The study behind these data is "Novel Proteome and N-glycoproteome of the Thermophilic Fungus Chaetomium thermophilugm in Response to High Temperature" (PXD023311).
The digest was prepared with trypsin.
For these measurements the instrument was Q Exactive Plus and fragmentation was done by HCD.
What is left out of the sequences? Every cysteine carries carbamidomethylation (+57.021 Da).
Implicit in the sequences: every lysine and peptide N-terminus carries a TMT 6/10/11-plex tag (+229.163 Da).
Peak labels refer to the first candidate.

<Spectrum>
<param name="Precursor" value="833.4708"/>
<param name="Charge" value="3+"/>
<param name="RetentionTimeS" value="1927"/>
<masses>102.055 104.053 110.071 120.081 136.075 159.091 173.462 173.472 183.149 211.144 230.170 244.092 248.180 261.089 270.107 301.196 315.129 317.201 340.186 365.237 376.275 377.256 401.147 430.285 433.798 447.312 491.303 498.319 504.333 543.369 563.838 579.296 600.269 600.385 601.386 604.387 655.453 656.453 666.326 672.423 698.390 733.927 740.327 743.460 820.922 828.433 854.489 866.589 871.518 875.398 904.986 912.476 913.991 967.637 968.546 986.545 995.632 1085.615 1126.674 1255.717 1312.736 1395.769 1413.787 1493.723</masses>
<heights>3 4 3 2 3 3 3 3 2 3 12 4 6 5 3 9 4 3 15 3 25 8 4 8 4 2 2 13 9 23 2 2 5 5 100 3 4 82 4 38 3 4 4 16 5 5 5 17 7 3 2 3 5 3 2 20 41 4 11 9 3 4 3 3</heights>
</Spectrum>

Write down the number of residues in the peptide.
Residue count: 19.

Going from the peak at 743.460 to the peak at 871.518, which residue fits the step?
The spacing of 128.058 matches glutamine (Q), whose residue mass is 128.059.

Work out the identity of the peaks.
601.386 (y3) | 656.453 (b4) | 995.632 (b7) | 672.423 (y4) | 376.275 (y1) | 543.369 (b3) | 986.545 (y7) | 866.589 (b6) | 743.460 (y5) | 340.186 (internal PLE) | 230.170 (intact tag) | 1126.674 (b8) | 504.333 (y2) | 1255.717 (b9) | 301.196 (y3^2) | 430.285 (b2) | 871.518 (y6) | 600.269 (internal PLEME) | 854.489 (y6-17) | 261.089 (internal EM) | 315.129 (internal DQA) | 104.053 (imm M) | 244.092 (internal DQ) | 1395.769 (b11-18) | 1085.615 (y8) | 1312.736 (b10) | 211.144 (internal LP) | 1413.787 (b11) | 102.055 (imm E) | 317.201 (b1) | 967.637 (a7) | 183.149 (internal LP-28)

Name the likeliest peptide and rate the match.
SIILPLEMEGTVDQAAPQK
Assignment confidence: 0.99
Could also be: none close